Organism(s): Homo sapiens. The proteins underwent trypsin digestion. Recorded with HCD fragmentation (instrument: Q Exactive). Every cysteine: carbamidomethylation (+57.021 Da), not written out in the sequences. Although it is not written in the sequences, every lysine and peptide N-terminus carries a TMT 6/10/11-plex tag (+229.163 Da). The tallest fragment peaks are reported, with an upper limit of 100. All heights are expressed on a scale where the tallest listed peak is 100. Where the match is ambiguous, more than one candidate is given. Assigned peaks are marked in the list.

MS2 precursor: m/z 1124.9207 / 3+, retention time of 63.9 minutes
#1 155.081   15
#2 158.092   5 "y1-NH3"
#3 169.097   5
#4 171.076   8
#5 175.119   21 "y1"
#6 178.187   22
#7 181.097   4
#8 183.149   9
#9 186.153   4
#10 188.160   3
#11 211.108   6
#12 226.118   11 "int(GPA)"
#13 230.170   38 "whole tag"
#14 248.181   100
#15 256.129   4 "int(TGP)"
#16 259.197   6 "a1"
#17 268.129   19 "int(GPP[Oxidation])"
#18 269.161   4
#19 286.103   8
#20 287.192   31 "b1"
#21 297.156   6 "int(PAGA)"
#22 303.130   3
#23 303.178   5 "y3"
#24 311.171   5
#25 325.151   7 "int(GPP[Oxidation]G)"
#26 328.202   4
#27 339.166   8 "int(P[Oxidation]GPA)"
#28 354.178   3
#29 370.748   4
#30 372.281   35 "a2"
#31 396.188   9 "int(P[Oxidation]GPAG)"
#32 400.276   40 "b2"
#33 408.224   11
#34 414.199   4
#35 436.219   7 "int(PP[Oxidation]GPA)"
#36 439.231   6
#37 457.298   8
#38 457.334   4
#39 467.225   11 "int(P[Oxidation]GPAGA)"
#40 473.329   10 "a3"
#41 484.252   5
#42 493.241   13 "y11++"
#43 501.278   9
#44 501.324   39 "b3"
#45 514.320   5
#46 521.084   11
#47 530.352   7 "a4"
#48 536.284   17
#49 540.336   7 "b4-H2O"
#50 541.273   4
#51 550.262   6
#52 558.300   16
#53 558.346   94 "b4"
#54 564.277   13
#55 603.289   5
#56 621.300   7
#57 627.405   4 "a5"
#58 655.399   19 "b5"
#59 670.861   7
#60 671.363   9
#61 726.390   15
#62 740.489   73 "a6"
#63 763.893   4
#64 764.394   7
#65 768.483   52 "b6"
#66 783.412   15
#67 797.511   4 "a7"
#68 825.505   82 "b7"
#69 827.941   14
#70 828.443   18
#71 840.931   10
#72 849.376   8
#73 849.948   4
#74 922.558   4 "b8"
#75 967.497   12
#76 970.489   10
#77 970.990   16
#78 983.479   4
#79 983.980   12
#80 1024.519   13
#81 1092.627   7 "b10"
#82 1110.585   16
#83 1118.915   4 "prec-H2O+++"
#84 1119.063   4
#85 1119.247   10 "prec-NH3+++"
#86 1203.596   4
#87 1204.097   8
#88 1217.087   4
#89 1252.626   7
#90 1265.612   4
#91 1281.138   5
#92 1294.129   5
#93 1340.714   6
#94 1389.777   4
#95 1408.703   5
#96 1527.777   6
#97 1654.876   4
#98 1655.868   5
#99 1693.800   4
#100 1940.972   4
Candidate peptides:
1. GLTGPIGPP[Oxidation]GPAGANGEKGEVGP[Oxidation]P[Oxidation]GP[Oxidation]AGSAGAR [unlikely]
2. GLTGPIGPP[Oxidation]GP[Oxidation]AGANGEKGEVGP[Oxidation]P[Oxidation]GPAGSAGAR [unlikely]
3. GLTGPIGPP[Oxidation]GP[Oxidation]AGANGEKGEVGPP[Oxidation]GP[Oxidation]AGSAGAR [unlikely]
The fragments leave the site open.